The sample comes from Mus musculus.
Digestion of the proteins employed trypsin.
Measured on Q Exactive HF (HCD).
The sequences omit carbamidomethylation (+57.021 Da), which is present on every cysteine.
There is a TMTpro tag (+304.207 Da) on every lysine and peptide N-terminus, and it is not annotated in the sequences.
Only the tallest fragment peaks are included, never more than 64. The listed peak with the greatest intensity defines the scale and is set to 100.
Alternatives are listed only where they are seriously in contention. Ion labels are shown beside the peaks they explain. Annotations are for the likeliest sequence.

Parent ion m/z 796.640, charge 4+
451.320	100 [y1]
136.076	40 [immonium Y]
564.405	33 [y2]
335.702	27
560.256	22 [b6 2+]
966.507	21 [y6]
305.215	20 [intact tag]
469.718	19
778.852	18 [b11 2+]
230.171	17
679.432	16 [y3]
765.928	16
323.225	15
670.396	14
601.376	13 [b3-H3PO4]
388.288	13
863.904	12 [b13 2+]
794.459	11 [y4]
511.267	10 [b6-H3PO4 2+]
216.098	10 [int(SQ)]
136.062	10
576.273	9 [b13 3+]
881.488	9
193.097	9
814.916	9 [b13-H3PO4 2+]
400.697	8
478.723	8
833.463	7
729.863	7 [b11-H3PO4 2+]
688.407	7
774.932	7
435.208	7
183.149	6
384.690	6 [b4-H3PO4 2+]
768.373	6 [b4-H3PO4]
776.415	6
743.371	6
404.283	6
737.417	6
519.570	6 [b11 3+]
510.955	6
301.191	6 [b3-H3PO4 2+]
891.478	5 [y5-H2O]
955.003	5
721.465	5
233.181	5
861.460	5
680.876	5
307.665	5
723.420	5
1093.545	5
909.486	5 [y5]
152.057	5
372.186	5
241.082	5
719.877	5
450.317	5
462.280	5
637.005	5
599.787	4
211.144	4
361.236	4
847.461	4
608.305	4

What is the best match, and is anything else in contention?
{"RGT(ph)S(ph)PRPPEGGLGYSQLGDDDLK": "99%"}

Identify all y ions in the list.
y1, y2, y3, y4, y5 and y6.

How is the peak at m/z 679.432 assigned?
m/z 679.432 = y3; the last 3 residues (DLK), charge 1+.